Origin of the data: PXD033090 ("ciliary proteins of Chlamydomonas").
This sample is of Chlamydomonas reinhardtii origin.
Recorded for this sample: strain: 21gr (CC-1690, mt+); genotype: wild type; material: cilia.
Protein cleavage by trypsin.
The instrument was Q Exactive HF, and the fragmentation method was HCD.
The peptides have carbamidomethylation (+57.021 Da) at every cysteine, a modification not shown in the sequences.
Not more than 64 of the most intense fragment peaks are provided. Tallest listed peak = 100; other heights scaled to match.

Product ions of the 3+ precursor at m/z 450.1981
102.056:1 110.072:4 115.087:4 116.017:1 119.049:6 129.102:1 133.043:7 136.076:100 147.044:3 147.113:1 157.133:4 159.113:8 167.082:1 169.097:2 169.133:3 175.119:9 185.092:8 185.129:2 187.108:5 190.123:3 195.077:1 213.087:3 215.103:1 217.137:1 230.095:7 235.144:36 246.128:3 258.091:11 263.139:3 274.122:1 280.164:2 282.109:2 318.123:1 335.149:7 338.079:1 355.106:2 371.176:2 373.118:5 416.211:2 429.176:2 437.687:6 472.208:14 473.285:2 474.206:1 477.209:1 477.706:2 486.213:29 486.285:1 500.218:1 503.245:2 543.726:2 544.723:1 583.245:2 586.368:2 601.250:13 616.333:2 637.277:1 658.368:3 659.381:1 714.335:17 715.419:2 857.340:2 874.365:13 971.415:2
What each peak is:
136.076,Imm-Y
235.144,a2
486.213,y7^2+
714.335,y5
472.208,y3
601.250,y4
874.365,y6
258.091,internal-PC
175.119,y1
185.092,internal-DP-CO
335.149,y2
133.043,Imm-C(cam)
230.095,internal-PC-CO
437.687,y6^2+
187.108,internal-VD-CO
373.118,internal-DPC
110.072,Imm-H
263.139,b2
213.087,internal-DP
246.128,internal-CL-CO
971.415,y7
543.726,y8^2+
371.176,internal-PCL
857.340,y6-NH3
477.706,y7-H2O^2+ isotope
583.245,y4-H2O
429.176,y6-NH3^2+
477.209,y7-H2O^2+
318.123,y2-NH3
637.277,internal-PCLEH
102.056,Imm-E
500.218,internal-PCLE
274.122,internal-CL
215.103,internal-VD
Peptide call: YVDPCLEHCR - very strong, 99%
Calculated mass: 1347.5700 Da; Precursor error: +1.8 ppm; Share of listed intensity explained: 83%; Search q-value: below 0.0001; Observed mass: 1347.572 Da; Stretches of unproven order: Y1-V2